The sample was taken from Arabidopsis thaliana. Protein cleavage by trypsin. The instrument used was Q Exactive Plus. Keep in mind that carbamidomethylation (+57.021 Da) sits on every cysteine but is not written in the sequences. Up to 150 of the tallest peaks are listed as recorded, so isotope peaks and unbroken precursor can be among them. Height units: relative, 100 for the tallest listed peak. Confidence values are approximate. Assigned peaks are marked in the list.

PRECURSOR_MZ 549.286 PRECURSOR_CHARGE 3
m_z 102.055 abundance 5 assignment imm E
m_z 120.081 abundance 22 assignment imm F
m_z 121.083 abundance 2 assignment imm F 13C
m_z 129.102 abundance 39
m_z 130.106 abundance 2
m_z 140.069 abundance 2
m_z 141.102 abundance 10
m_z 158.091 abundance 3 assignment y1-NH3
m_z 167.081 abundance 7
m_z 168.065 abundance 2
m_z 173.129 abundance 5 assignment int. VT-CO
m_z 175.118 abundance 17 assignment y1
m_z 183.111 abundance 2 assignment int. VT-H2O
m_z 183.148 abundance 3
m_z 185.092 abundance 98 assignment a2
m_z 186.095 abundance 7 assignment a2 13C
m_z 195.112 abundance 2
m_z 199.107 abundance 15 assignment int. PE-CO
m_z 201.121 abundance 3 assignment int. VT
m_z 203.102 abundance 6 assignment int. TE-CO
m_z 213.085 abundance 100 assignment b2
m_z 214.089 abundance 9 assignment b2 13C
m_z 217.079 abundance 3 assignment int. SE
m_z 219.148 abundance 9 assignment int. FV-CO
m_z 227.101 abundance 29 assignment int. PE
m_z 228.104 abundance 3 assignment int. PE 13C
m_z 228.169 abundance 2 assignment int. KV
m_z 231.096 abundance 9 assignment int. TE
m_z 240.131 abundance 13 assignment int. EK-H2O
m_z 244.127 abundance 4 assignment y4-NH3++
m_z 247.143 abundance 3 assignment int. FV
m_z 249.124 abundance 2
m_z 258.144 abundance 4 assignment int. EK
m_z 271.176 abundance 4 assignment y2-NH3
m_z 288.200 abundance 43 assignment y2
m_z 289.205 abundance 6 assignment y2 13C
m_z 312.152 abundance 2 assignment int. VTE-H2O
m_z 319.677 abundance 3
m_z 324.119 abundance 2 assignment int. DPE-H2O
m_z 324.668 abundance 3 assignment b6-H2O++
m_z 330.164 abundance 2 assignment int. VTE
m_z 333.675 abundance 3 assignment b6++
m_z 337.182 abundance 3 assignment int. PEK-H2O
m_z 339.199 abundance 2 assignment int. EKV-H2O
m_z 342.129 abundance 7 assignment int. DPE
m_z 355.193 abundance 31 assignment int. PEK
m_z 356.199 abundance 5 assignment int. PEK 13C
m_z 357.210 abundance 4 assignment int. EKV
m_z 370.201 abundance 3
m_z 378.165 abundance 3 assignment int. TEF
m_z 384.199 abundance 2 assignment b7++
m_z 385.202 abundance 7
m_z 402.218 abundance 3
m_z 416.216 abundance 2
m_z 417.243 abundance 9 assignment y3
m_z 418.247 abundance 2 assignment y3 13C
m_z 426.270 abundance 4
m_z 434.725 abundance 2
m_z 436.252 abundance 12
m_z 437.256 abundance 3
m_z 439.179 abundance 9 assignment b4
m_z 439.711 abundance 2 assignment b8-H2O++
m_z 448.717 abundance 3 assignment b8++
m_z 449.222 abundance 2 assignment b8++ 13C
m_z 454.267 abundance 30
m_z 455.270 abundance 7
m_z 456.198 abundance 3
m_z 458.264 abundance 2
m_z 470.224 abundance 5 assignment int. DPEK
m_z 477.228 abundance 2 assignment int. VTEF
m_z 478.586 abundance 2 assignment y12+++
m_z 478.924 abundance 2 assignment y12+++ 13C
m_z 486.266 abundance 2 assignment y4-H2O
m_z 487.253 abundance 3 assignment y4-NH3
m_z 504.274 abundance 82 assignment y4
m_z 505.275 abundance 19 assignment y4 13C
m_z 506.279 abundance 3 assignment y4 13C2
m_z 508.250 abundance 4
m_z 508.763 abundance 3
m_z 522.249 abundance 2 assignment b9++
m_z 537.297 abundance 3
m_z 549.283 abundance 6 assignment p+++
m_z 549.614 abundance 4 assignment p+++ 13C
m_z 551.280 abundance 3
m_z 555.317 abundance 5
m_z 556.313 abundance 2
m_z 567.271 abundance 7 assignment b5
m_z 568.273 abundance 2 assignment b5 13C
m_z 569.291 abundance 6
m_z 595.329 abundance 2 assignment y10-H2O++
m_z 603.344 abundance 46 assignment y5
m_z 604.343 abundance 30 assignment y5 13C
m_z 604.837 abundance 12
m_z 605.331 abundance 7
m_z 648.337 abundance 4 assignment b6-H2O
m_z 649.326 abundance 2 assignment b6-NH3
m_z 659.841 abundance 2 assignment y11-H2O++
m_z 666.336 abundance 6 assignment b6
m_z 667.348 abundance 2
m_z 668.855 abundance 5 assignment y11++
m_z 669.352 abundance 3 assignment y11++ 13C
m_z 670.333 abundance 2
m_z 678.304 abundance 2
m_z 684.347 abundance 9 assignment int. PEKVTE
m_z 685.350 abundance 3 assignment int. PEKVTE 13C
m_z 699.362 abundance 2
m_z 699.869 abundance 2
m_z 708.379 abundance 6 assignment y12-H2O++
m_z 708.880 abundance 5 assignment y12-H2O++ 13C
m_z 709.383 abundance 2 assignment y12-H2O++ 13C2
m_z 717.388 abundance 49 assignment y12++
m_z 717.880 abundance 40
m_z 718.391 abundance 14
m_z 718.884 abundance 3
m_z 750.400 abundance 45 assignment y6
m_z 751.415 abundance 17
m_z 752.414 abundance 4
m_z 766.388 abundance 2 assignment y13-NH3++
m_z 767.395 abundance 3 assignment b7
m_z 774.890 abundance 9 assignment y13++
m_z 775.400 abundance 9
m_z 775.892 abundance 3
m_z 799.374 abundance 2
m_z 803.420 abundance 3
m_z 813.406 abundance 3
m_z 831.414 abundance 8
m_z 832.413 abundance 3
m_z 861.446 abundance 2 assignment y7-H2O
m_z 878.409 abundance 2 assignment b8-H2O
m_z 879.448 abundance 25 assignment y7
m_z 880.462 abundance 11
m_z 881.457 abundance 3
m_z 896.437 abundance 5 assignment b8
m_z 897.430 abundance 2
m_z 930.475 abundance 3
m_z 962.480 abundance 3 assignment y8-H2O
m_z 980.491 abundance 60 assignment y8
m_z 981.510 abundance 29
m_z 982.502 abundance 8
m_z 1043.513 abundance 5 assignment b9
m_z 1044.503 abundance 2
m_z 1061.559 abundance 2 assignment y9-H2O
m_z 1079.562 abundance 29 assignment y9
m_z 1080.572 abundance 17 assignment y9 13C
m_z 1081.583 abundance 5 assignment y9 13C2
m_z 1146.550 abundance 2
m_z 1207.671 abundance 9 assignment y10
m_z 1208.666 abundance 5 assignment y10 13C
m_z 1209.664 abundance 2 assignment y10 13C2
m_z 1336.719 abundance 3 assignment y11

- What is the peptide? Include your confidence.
  - PDPEKVTEFVSELR | 99%